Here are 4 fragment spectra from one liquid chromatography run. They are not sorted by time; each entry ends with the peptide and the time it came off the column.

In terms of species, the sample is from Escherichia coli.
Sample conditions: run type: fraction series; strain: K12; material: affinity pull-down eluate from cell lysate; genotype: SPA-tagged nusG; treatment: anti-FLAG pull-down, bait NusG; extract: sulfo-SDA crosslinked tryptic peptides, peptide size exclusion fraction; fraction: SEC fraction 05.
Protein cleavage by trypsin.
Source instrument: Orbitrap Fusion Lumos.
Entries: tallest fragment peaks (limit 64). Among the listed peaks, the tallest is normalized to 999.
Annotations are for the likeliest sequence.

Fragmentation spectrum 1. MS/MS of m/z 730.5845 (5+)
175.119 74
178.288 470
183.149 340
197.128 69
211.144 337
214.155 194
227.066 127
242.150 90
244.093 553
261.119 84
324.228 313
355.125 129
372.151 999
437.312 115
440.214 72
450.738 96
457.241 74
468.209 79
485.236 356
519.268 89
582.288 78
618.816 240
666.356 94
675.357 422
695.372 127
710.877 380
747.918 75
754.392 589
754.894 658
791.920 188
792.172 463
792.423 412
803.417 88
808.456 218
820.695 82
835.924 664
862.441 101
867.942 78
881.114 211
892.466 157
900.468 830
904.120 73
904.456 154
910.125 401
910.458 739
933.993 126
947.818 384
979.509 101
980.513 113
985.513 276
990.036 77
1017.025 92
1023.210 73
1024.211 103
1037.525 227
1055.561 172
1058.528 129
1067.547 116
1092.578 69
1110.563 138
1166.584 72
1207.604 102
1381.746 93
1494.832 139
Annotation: 175.119 y(1) +R; 666.356 y(5); 803.417 y(6) +H; 900.468 y(7) +P; 450.738 y(7)^2; 1037.525 y(8) +H; 519.268 y(8)^2; 618.816 y(10)^2 +AQ; 675.357 y(11)^2 +I; 710.877 y(12)^2 +A; 754.392 y(13)^2 +S; 835.924 y(14)^2 +Y; 892.466 y(15)^2 +L; 1110.563 y(19)^2; 1207.604 y(21)^2 +GH; 881.114 y(24)^3 +GGI; 910.125 y(25)^3 +S; 947.818 y(26)^3 +I; 985.513 y(27)^3 +L; 1023.210 y(28)^3 +L; 1055.561 y(29)^3 +P; 244.093 b(2) +DQ; 372.151 b(3) +Q; 485.236 b(4) +I; 582.288 b(5) +P; 695.372 b(6) +L; 808.456 b(7) +L; 990.036 b(19)^2; 1058.528 y(18)-NH3^2; 227.066 b(2)-NH3; 355.125 b(3)-NH3; 468.209 b(4)-NH3; 457.241 a(4); 183.149 internal-IP-CO; 211.144 internal-IP; 214.155 internal-QI-CO; 242.150 internal-QI; 324.228 internal-IPL; 437.312 internal-IPLL; 754.894 y(13)^2 M+1; 910.458 y(25)^3 M+1
Leading candidate: DQQIPLLISGGIGHSTTFLYSAIAQHPHYNTIR 99%
RT: 49.3 min

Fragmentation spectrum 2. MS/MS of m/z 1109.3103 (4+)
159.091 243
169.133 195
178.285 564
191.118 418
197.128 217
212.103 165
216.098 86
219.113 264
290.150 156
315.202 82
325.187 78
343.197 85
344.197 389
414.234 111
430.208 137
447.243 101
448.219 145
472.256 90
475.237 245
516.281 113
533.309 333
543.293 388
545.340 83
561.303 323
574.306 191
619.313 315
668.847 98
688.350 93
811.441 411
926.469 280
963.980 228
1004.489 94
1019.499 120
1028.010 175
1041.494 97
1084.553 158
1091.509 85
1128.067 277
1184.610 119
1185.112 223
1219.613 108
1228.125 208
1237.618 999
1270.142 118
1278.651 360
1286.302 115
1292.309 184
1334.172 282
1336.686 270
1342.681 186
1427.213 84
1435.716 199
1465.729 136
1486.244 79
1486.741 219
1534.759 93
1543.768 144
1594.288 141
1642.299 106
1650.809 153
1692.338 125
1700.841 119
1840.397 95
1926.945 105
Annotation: 545.340 y(4); 811.441 y(6) +HE; 926.469 y(7) +D; 1041.494 y(8) +D; 1237.618 y(10) +PV; 619.313 y(10)^2; 1336.686 y(11) +V; 668.847 y(11)^2; 1465.729 y(12) +E; 1926.945 y(16); 963.980 y(16)^2; 1028.010 y(17)^2 +Q; 1084.553 y(18)^2 +L; 1128.067 y(19)^2 +S; 1184.610 y(20)^2 +L; 1228.125 y(21)^2 +S; 1278.651 y(22)^2 +T; 1342.681 y(23)^2 +Q; 1435.716 y(24)^2 +W; 1486.244 y(25)^2 +T; 1650.809 y(28)^2 +NTN; 219.113 b(2) +AF; 290.150 b(3) +A; 448.219 b(5) +TG; 561.303 b(6) +L; 1219.613 y(10)-H2O; 1019.499 y(17)-NH3^2; 1270.142 y(22)-NH3^2; 1334.172 y(23)-NH3^2; 1427.213 y(24)-NH3^2; 1534.759 y(26)-NH3^2; 1642.299 y(28)-NH3^2; 430.208 b(5)-H2O; 543.293 b(6)-H2O; 191.118 a(2); 533.309 a(6); 169.133 internal-PV-CO; 197.128 internal-PV; 216.098 internal-NT; 343.197 internal-ATGL; 344.197 internal-PVF; 475.237 internal-PVFM; 574.306 internal-PVFMV; 688.350 internal-PVFMVN; 159.091 immonium W; 1185.112 y(20)^2 M+1; 1486.741 y(25)^2 M+1
Leading candidate: AFATGLPVFMVNTNTWQTSLSLQSFNLEVPVDDHERIEK 99%
RT: 68.1 min

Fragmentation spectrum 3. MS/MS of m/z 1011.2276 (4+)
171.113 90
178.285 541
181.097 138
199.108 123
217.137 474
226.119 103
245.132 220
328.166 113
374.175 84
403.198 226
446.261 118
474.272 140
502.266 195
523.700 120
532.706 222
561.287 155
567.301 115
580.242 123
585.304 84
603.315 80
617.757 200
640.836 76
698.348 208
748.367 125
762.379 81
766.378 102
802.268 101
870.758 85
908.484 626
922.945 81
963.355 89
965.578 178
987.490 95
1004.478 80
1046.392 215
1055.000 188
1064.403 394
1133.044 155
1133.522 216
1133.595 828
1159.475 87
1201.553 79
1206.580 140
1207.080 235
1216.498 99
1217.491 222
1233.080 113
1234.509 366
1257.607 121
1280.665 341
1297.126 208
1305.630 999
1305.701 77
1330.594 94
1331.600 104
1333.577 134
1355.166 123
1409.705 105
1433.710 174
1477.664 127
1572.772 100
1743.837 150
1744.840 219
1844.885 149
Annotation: 446.261 y(4); 561.287 y(5) +D; 698.348 y(6) +H; 908.484 y(8) +PL; 1133.595 y(10) +PQ; 567.301 y(10)^2; 1280.665 y(11) +F; 640.836 y(11)^2; 1409.705 y(12) +E; 1572.772 y(13) +Y; 1743.837 y(15) +GN; 1844.885 y(16) +T; 922.945 y(16)^2; 1004.478 y(17)^2 +Y; 1055.000 y(18)^2 +T; 1133.044 y(20)^2 +GV; 1206.580 y(21)^2 +F; 1305.630 y(23)^2 +PT; 870.758 y(23)^3; 1355.166 y(24)^2 +V; 245.132 b(2) +MI; 374.175 b(3) +E; 963.355 b(8); 1064.403 b(9) +T; 1234.509 b(11) +IG; 1333.577 b(12) +V; 1297.126 y(23)-NH3^2; 1046.392 b(9)-H2O; 1159.475 b(10)-H2O; 1216.498 b(11)-H2O; 1217.491 b(11)-NH3; 217.137 a(2); 171.113 internal-IG; 181.097 internal-PT-H2O; 199.108 internal-PT; 226.119 internal-PQ; 403.198 internal-PTFG; 502.266 internal-PTFGV; 603.315 internal-PTFGVT; 1207.080 y(21)^2 M+1; 1744.840 y(15) M+1
Leading candidate: MIEAC(cam)DENTIGVVPTFGVTYTGNYEFPQPLHDALDK 99%
RT: 60.8 min

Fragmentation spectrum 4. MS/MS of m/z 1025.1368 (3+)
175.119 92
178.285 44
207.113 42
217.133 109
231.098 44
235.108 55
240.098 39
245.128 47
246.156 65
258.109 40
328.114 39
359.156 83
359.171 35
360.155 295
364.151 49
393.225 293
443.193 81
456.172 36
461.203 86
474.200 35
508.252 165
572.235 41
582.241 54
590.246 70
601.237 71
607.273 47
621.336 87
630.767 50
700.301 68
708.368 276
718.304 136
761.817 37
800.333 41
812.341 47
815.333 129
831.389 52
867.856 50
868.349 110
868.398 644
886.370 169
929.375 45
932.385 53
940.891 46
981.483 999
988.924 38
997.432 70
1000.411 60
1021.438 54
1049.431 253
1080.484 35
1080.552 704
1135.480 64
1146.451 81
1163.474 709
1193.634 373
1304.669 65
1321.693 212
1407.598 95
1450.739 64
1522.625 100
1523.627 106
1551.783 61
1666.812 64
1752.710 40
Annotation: 175.119 y(1) +R; 246.156 y(2) +A; 393.225 y(3) +F; 508.252 y(4) +D; 621.336 y(5) +L; 708.368 y(6) +S; 868.398 y(7) +C(cam); 981.483 y(8) +I; 1080.552 y(9) +V; 1193.634 y(10) +L; 1321.693 y(11) +Q; 1450.739 y(12) +E; 1551.783 y(13) +T; 1666.812 y(14) +D; 235.108 b(2) +YA; 364.151 b(3) +E; 700.301 b(6) +AQH; 815.333 b(7) +D; 886.370 b(8) +A; 1049.431 b(9) +Y; 1163.474 b(10) +N; 582.241 b(10)^2; 630.767 b(11)^2 +P; 1407.598 b(12) +F; 1522.625 b(13) +D; 761.817 b(13)^2; 812.341 b(14)^2 +T; 1752.710 b(15) +E; 940.891 b(16)^2 +Q; 997.432 b(17)^2 +L; 1304.669 y(11)-NH3; 1146.451 b(10)-NH3; 867.856 b(15)-H2O^2; 932.385 b(16)-NH3^2; 988.924 b(17)-NH3^2; 207.113 a(2); 1021.438 a(9); 1135.480 a(10); 217.133 internal-PF-CO; 231.098 internal-TE; 240.098 internal-EQ-H2O; 245.128 internal-PF; 258.109 internal-EQ; 359.156 internal-TEQ; 359.171 internal-NPF; 360.155 internal-PFD; 461.203 internal-PFDT; 474.200 internal-NPFD; 590.246 internal-PFDTE; 718.304 internal-PFDTEQ; 1523.627 b(13) M+1
Leading candidate: YAEAQHDAYNPFDTEQLVIC(cam)SLDFAR 99%
RT: 62.7 min